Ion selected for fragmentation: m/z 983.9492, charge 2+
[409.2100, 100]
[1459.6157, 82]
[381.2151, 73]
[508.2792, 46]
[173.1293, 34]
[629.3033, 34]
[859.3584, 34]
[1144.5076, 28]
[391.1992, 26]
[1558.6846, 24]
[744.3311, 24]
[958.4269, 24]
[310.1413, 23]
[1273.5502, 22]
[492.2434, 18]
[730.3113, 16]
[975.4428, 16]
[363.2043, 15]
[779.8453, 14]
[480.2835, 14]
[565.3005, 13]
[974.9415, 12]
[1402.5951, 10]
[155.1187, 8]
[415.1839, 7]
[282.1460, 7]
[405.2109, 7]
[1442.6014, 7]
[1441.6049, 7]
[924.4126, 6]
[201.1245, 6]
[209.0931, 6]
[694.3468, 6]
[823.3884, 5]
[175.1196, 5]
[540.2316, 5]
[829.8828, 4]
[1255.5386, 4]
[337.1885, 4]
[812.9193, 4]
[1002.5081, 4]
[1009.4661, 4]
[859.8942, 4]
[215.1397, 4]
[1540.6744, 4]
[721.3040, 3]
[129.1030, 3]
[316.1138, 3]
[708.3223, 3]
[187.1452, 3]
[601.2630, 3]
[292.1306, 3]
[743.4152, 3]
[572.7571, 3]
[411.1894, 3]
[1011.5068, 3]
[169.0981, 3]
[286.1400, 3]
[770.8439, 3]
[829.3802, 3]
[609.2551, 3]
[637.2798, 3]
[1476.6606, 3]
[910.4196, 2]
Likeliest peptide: [Gln->pyro-Glu]-QPTVVGEEWVDDHSRET, 99%
Modified residues: cyclisation to pyroglutamate on the N-terminus; Formula: C84H123N23O32; Theoretical neutral mass: 1965.8704 Da; Intensity explained: 91%; Bond coverage: 15 of 16; Protein's organism: Homo sapiens; Measured neutral mass: 1965.884 Da; Order not shown by the fragments: Q1-P2
Annotation: {"y3": 405.2109, "y4": 492.2434, "y5": 629.3033, "y6": 744.3311, "y7": 859.3584, "y8": 958.4269, "y9": 1144.5076, "y9²⁺": 572.7571, "y10": 1273.5502, "y10²⁺": 637.2798, "y11": 1402.5951, "y12": 1459.6157, "y12²⁺": 730.3113, "y13": 1558.6846, "y13²⁺": 779.8453, "y14²⁺": 829.3802, "b2": 209.0931, "b3": 310.1413, "b4": 409.2100, "b5": 508.2792, "b6": 565.3005, "b7": 694.3468, "b8": 823.3884, "b9": 1009.4661, "b15²⁺": 859.8942, "b16²⁺": 924.4126, "y10-H2O": 1255.5386, "y12-H2O": 1441.6049, "y12-NH3": 1442.6014, "y12-H2O²⁺": 721.3040, "y13-H2O": 1540.6744, "y13-H2O²⁺": 770.8439, "b3-H2O": 292.1306, "b4-H2O": 391.1992, "a3": 282.1460, "a4": 381.2151, "a5": 480.2835, "parent-H2O²⁺": 974.9415, "parent-NH3²⁺": 975.4428, "int TV-CO": 173.1293, "int TV": 201.1245, "int VGE": 286.1400, "int GEE": 316.1138, "int VGEE": 415.1839, "y14²⁺ 13C": 829.8828}

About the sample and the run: The sample under study is from Homo sapiens. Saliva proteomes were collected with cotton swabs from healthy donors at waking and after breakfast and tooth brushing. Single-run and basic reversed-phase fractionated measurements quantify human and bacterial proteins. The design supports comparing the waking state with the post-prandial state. Conditions of this sample: material: saliva; clinical group: healthy; fraction: 3. MS2 fragmentation method: HCD.